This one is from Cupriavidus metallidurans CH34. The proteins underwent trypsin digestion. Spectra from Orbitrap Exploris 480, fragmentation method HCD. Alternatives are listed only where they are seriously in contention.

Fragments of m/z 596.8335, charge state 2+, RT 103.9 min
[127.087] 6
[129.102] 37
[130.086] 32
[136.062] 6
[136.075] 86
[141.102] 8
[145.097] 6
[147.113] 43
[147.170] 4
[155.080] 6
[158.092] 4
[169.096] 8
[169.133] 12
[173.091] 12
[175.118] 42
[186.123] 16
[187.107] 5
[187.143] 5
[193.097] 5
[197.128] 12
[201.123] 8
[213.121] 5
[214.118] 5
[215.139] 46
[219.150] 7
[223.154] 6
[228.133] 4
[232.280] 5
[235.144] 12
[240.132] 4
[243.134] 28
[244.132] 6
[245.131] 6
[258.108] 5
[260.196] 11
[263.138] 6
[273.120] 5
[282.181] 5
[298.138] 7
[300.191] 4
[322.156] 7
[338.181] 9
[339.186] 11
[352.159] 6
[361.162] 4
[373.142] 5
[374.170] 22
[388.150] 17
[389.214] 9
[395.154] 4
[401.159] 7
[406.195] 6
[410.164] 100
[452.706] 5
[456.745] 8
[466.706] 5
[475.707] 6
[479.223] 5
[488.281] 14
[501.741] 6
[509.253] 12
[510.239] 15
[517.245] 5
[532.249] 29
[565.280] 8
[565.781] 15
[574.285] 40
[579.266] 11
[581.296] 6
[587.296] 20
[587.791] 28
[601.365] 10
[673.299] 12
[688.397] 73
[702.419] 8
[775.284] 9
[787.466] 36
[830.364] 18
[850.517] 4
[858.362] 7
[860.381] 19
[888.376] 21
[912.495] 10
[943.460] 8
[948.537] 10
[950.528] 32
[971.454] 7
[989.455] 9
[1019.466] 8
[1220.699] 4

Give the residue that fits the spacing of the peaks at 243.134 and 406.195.
That is a gap of 163.061, so it matches tyrosine (Y) (residue mass 163.063).

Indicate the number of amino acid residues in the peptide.
10 residues long.

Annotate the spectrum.
175.118 y1; 389.214 y3; 488.281 y4; 601.365 y5; 688.397 y6; 787.466 y7; 950.528 y8; 243.134 b2; 406.195 b3; 158.092 y1-NH3; 273.120 y2-NH3; 574.285 b5-H2O; 215.139 a2; 282.181 internal VSL-H2O; 300.191 internal VSL; 136.075 Imm-Y

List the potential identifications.
ELYVSLVVDR [0.99]